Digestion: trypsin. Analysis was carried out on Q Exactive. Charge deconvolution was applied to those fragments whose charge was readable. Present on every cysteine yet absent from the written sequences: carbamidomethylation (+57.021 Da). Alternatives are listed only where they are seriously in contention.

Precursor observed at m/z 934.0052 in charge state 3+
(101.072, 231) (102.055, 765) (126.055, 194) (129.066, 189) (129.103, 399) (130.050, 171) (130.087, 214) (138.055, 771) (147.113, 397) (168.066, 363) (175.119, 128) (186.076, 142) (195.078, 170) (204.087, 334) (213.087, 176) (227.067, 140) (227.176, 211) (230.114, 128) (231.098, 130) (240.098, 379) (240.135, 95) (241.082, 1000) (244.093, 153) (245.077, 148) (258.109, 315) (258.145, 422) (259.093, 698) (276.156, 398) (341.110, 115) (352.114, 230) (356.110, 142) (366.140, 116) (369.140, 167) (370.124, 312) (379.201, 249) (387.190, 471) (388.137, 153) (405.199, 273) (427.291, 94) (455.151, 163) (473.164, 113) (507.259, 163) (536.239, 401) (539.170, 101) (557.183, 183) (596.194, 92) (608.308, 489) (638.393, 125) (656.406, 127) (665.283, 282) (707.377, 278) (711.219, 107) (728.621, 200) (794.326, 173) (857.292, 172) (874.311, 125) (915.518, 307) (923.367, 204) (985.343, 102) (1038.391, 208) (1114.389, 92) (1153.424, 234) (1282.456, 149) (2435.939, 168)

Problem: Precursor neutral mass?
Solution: The expression (m/z − 1.00728) × 3 evaluates to 2798.994 Da.

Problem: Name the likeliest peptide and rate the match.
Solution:
#1 QDNDTGNEEQEEEEDDEEEMEEK [high, 99%]

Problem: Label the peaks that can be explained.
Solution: a1 (101.072) | imm(E) (102.055) | y1-H2O (129.103) | y1-NH3 (130.087) | y1 (147.113) | b2-NH3 (227.067) | b2 (244.093) | y2-H2O (258.145) | y2 (276.156) | b3-NH3 (341.110) | internal-EEE-H2O (370.124) | y3-H2O (387.190) | internal-EEE (388.137) | y3 (405.199) | b4-H2O (455.151) | b4 (473.164) | y4 (536.239) | b5-NH3 (557.183) | y5 (665.283) | y6 (794.326) | b8-NH3 (857.292) | b8 (874.311) | y7 (923.367) | b9-H2O (985.343) | y8 (1038.391) | b10-NH3 (1114.389) | y9 (1153.424) | y10 (1282.456)